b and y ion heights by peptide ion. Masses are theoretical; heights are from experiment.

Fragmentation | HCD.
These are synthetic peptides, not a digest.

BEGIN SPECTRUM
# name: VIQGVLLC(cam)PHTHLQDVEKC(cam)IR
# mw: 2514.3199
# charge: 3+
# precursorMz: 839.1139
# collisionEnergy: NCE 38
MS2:
mz: 175.119, int: 80.8 <y1>
mz: 213.160, int: 60.3 <b2>
mz: 288.203, int: 11.0 <y2>
mz: 341.218, int: 12.3 <b3>
mz: 398.240, int: 50.7 <b4>
mz: 576.329, int: 75.3 <y4>
mz: 699.862, int: 17.8 <y11²⁺>
mz: 768.391, int: 37.0 <y12²⁺>
mz: 804.440, int: 100.0 <y6>
mz: 816.917, int: 86.3 <y13²⁺>
mz: 896.933, int: 32.9 <y14²⁺>
mz: 919.467, int: 54.8 <y7>
mz: 953.475, int: 21.9 <y15²⁺>
mz: 1010.017, int: 47.9 <y16²⁺>
mz: 1047.525, int: 61.6 <y8>
mz: 1088.062, int: 15.1 <y18²⁺>
mz: 1160.609, int: 63.0 <y9>
mz: 1297.668, int: 63.0 <y10>
mz: 1398.716, int: 47.9 <y11>
mz: 1632.828, int: 17.8 <y13>
END SPECTRUM

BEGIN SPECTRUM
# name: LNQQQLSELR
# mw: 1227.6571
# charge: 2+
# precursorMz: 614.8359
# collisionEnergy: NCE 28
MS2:
mz: 175.119, int: 20.0 <y1>
mz: 228.134, int: 43.0 <b2>
mz: 288.203, int: 25.0 <y2>
mz: 356.193, int: 30.0 <b3>
mz: 373.214, int: 10.0 <y6²⁺>
mz: 417.246, int: 23.0 <y3>
mz: 437.243, int: 4.0 <y7²⁺>
mz: 484.251, int: 21.0 <b4>
mz: 501.272, int: 39.0 <y8²⁺>
mz: 504.278, int: 100.0 <y4>
mz: 558.294, int: 29.0 <y9²⁺>
mz: 612.310, int: 13.0 <b5>
mz: 617.362, int: 82.0 <y5>
mz: 725.394, int: 6.0 <b6>
mz: 745.420, int: 85.0 <y6>
mz: 873.479, int: 79.0 <y7>
mz: 941.469, int: 3.0 <b8>
mz: 1001.537, int: 56.0 <y8>
mz: 1115.580, int: 8.0 <y9>
END SPECTRUM

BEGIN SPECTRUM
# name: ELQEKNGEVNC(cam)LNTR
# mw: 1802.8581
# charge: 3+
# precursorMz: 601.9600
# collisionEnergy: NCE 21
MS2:
mz: 175.119, int: 2.6 <y1>
mz: 243.134, int: 20.5 <b2>
mz: 276.167, int: 12.8 <y2>
mz: 332.166, int: 17.9 <y5²⁺>
mz: 371.193, int: 7.7 <b3>
mz: 389.187, int: 51.3 <y6²⁺>
mz: 390.210, int: 46.1 <y3>
mz: 438.721, int: 30.8 <y7²⁺>
mz: 464.722, int: 12.8 <b8²⁺>
mz: 503.294, int: 56.4 <y4>
mz: 514.256, int: 12.8 <b9²⁺>
mz: 571.278, int: 10.3 <b10²⁺>
mz: 588.775, int: 7.7 <y10²⁺>
mz: 651.293, int: 12.8 <b11²⁺>
mz: 652.822, int: 20.5 <y11²⁺>
mz: 663.324, int: 61.5 <y5>
mz: 717.344, int: 51.3 <y12²⁺>
mz: 764.857, int: 5.1 <b13²⁺>
mz: 777.367, int: 100.0 <y6>
mz: 781.373, int: 71.8 <y13²⁺>
mz: 876.436, int: 20.5 <y7>
mz: 928.437, int: 23.1 <b8>
mz: 1027.505, int: 7.7 <b9>
END SPECTRUM

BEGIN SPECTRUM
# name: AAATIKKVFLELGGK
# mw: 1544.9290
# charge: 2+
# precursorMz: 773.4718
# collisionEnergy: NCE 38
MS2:
mz: 143.081, int: 66.0 <b2>
mz: 147.113, int: 55.0 <y1>
mz: 204.134, int: 43.0 <y2>
mz: 214.119, int: 39.0 <b3>
mz: 261.156, int: 100.0 <y3>
mz: 315.166, int: 61.0 <b4>
mz: 374.240, int: 53.0 <y4>
mz: 428.250, int: 13.0 <b5>
mz: 503.282, int: 26.0 <y5>
mz: 559.850, int: 5.0 <y10²⁺>
mz: 616.366, int: 16.0 <y6>
mz: 684.440, int: 6.0 <b7>
mz: 763.435, int: 29.0 <y7>
mz: 783.509, int: 8.0 <b8>
mz: 862.503, int: 21.0 <y8>
mz: 990.598, int: 32.0 <y9>
mz: 1118.693, int: 21.0 <y10>
mz: 1172.704, int: 5.0 <b11>
END SPECTRUM

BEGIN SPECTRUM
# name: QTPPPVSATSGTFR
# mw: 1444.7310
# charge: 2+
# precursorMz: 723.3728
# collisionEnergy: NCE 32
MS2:
mz: 175.119, int: 2.0 <y1>
mz: 230.114, int: 4.0 <b2>
mz: 480.257, int: 1.0 <y4>
mz: 511.767, int: 13.0 <y10²⁺>
mz: 560.293, int: 100.0 <y11²⁺>
mz: 567.289, int: 2.0 <y5>
mz: 608.820, int: 96.0 <y12²⁺>
mz: 668.336, int: 4.0 <y6>
mz: 739.373, int: 5.0 <y7>
mz: 826.405, int: 17.0 <y8>
mz: 925.474, int: 5.0 <y9>
mz: 1022.527, int: 33.0 <y10>
mz: 1023.511, int: 15.0 <b11>
mz: 1119.579, int: 19.0 <y11>
mz: 1216.632, int: 20.0 <y12>
END SPECTRUM

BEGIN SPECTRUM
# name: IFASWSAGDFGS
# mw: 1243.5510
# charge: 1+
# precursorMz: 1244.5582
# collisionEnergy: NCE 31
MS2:
mz: 261.160, int: 100.0 <b2>
mz: 310.140, int: 25.0 <y3>
mz: 332.197, int: 65.0 <b3>
mz: 419.229, int: 46.0 <b4>
mz: 553.225, int: 16.0 <y6>
mz: 605.308, int: 24.0 <b5>
mz: 640.257, int: 36.0 <y7>
mz: 826.337, int: 13.0 <y8>
mz: 935.426, int: 18.0 <b9>
END SPECTRUM

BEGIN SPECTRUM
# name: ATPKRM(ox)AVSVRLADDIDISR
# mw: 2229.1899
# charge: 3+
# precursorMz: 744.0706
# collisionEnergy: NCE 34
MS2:
mz: 173.092, int: 9.1 <b2>
mz: 175.119, int: 48.5 <y1>
mz: 262.151, int: 3.0 <y2>
mz: 375.235, int: 100.0 <y3>
mz: 490.262, int: 6.1 <y4>
mz: 554.341, int: 6.1 <b5>
mz: 603.346, int: 36.4 <y5>
mz: 607.345, int: 6.1 <b11²⁺>
mz: 636.849, int: 6.1 <y11²⁺>
mz: 680.365, int: 6.1 <y12²⁺>
mz: 699.406, int: 9.1 <b13²⁺>
mz: 718.373, int: 42.4 <y6>
mz: 729.899, int: 6.1 <y13²⁺>
mz: 756.919, int: 6.1 <b14²⁺>
mz: 765.418, int: 15.1 <y14²⁺>
mz: 814.433, int: 12.1 <b15²⁺>
mz: 833.400, int: 12.1 <y7>
mz: 904.437, int: 21.2 <y8>
mz: 928.488, int: 30.3 <b17²⁺>
mz: 1017.521, int: 18.2 <y9>
END SPECTRUM